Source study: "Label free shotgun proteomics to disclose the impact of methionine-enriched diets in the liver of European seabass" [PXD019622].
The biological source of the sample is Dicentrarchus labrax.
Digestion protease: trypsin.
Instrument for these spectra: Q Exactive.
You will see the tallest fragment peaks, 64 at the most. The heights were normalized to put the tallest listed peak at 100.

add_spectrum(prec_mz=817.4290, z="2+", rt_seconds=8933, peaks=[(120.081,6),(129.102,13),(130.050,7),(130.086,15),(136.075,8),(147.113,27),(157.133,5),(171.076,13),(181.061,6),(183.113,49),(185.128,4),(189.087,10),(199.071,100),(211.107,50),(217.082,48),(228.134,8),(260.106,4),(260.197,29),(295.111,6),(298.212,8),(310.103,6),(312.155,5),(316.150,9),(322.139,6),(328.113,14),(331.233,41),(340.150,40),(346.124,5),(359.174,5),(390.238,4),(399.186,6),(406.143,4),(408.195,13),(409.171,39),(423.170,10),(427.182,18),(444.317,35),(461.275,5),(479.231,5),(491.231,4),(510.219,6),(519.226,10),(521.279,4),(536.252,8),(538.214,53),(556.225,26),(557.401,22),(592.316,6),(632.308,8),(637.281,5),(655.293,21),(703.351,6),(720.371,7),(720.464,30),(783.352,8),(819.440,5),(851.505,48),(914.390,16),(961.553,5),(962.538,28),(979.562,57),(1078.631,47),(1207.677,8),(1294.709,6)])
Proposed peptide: (pyro)-QVESEVQMYLLALK
Confidence: 99%
Elemental formula: C74H120N16O23S; Monoisotopic mass: 1632.8433 Da; Matched intensity: 91%; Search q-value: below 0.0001; Taxon: Dicentrarchus labrax; Measured neutral mass: 1632.843 Da
Annotation: y1-H2O 129.102 | y1-NH3 130.086 | Imm-Y 136.075 | y1 147.113 | int. LA-CO 157.133 | a2 183.113 | int. LA 185.128 | int. ES-CO 189.087 | int. ES-H2O 199.071 | b2 211.107 | int. ES 217.082 | int. VQ 228.134 | int. QM 260.106 | y2 260.197 | int. MY 295.111 | int. LLA 298.212 | a3 312.155 | int. VES 316.150 | b3-H2O 322.139 | int. ESE-H2O 328.113 | y3 331.233 | b3 340.150 | int. ESE 346.124 | int. VQM 359.174 | int. YLL 390.238 | a4 399.186 | int. MYL 408.195 | b4-H2O 409.171 | int. QMY 423.170 | b4 427.182 | y4 444.317 | int. YLLA 461.275 | int. MYLL 521.279 | int. QMYL 536.252 | b5-H2O 538.214 | b5 556.225 | y5 557.401 | b6-H2O 637.281 | b6 655.293 | y6 720.464 | b7 783.352 | y7 851.505 | b8 914.390 | y8-NH3 962.538 | y8 979.562 | y9 1078.631 | y10 1207.677 | y11 1294.709